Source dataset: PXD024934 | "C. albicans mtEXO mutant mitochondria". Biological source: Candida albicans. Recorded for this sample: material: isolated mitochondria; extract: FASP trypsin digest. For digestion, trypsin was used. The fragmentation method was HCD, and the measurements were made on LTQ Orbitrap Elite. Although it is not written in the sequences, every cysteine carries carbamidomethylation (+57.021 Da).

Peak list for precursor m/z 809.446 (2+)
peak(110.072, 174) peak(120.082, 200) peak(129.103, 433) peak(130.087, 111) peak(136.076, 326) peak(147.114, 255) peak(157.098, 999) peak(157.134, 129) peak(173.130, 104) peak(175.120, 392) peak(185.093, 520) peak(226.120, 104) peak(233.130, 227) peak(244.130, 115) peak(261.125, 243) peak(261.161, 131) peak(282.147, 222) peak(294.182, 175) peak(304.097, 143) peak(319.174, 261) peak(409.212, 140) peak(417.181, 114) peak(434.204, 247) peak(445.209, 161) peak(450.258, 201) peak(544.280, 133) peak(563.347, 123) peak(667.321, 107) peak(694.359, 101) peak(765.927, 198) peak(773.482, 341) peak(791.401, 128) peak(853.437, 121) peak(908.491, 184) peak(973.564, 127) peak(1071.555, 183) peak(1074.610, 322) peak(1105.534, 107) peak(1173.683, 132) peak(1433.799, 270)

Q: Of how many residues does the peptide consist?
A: The peptide has 15 residues.

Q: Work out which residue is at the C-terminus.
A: K (lysine).

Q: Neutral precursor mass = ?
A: 1616.877 Da. Working: subtract the proton mass 1.00728 from the m/z, then multiply by 2.

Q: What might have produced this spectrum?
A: SPPYVTAEPIITTTK - 0.99

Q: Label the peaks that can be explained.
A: [(129.103, "y1-H2O"), (130.087, "y1-NH3"), (136.076, "imm Y"), (147.114, "y1"), (157.098, "a2"), (185.093, "b2"), (233.130, "internal PY-CO"), (261.125, "internal PY"), (282.147, "b3"), (445.209, "b4"), (450.258, "y4"), (544.280, "b5"), (563.347, "y5"), (765.927, "y14^2+"), (773.482, "y7"), (973.564, "y9"), (1074.610, "y10"), (1173.683, "y11"), (1433.799, "y13")]

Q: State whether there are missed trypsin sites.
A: There are none.

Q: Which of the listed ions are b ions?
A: b2, b3, b4 and b5.

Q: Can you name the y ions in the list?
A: y1, y4, y5, y7, y9, y10, y11, y13 and y14.

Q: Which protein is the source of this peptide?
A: Type 2C protein phosphatase (PTC5, Q5A388), residues 406 to 420.